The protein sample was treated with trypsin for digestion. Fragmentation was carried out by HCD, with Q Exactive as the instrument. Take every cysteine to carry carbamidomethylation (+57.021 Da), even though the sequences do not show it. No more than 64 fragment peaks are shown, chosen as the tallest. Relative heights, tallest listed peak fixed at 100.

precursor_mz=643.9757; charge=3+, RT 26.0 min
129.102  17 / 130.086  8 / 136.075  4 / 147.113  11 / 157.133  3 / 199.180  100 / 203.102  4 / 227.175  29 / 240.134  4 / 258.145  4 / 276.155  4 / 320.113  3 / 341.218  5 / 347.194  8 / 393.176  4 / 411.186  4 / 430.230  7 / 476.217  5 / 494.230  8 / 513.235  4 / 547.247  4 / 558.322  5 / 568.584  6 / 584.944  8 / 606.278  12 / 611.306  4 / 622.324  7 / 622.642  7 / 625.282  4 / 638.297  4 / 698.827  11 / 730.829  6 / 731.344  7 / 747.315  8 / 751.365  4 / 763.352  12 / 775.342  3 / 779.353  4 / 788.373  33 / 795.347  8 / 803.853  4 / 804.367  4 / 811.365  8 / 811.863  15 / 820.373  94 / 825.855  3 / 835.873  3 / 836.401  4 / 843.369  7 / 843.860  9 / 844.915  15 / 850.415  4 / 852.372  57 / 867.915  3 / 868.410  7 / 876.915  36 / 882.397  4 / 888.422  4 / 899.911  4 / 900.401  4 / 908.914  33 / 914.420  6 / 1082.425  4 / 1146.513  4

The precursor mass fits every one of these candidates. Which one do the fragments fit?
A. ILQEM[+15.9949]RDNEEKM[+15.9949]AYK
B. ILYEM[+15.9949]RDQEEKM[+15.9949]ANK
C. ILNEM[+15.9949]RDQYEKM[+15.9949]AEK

The answer is ILNEM[+15.9949]RDQYEKM[+15.9949]AEK, option C. b and y ions matched to peaks: 6 for A, 4 for B and 14 for C.

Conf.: 99%
Assigned peaks: 147.113 -> y1+ +K; 276.155 -> y2+ +E; 347.194 -> y3+ +A; 494.230 -> y4+ +M[+15.9949]; 622.324 -> y5+ +K; 751.365 -> y6+ +E; 914.420 -> y7+ +Y; 730.829 -> y11++; 795.347 -> y12++ +E; 852.372 -> y13++ +N; 568.584 -> y13+++; 908.914 -> y14++ +L; 606.278 -> y14+++; 227.175 -> b2+ +IL; 341.218 -> b3+ +N; 888.422 -> b7+; 129.102 -> y1-H2O+; 130.086 -> y1-NH3+; 258.145 -> y2-H2O+; 430.230 -> y4-CH4SO+; 476.217 -> y4-H2O+; 558.322 -> y5-CH4SO+; 513.235 -> y8-NH3++; 698.827 -> y11-CH4SO++; 763.352 -> y12-CH4SO++; 820.373 -> y13-CH4SO++; 843.369 -> y13-H2O++; 843.860 -> y13-NH3++; 876.915 -> y14-CH4SO++; 899.911 -> y14-H2O++; 900.401 -> y14-NH3++; 199.180 -> a2+; 622.642 -> prec-CH4SO+++; 638.297 -> prec-NH3+++; 136.075 -> Y immonium